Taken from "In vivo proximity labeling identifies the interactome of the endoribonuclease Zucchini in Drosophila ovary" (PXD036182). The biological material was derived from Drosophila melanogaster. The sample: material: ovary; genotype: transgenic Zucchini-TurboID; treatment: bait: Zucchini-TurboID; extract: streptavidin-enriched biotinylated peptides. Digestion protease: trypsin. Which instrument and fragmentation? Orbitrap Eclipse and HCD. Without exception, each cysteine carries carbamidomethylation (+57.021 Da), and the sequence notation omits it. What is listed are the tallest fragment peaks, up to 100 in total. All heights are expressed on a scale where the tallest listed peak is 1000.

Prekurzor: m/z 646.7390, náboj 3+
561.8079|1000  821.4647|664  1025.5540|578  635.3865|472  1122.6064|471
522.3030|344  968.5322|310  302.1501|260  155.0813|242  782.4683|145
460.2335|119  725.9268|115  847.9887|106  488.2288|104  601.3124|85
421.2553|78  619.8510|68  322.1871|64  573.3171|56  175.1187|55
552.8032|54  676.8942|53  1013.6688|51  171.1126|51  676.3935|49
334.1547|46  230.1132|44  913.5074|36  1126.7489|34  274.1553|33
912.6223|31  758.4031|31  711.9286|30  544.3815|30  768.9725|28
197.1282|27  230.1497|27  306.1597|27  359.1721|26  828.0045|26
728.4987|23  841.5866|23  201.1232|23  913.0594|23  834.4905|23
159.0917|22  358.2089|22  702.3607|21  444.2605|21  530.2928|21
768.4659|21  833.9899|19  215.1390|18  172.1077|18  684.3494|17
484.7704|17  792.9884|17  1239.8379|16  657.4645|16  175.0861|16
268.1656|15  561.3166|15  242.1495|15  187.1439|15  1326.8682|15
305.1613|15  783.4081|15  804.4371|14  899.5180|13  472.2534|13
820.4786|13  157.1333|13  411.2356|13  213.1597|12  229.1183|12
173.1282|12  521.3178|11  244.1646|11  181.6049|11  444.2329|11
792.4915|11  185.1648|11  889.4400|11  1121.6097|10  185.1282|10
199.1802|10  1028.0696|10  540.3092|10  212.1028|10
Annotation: b2 (171.1126) | y5 (544.3815) | y6 (657.4645) | y7 (728.4987) | y15++ (792.4915) | y15++ isotope (792.9884) | y16++ (828.0045) | y8 (841.5866) | y9 (912.6223) | y18++ (913.0594) | y10 (1013.6688) | y11 (1126.7489) | y12 (1239.8379) | y13 (1326.8682)
Best candidate: IGIAEQSLLTALAIGLVKK (90%)
Formula: C89H160N22O25
Monoisotopic mass: 1937.1925 Da
Matched intensity: 5%
Bond coverage: 13 of 18
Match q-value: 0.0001
Protein: DNA ligase 1 (DNAlig1, Q9W1H4)
Location: 286-304
Measured neutral mass: 1937.195 Da
Likely interfering peptide: GIPGFWLTVFR/2 at m/z 646.86, with y1 (175.1187) | b3 (268.1656) | y2 (322.1871) | y3 (421.2553) | b5 (472.2534) | y4 (522.3030) | y5 (635.3865) | y6 (821.4647) | y7 (968.5322) | y8 (1025.5540) | y9 (1122.6064)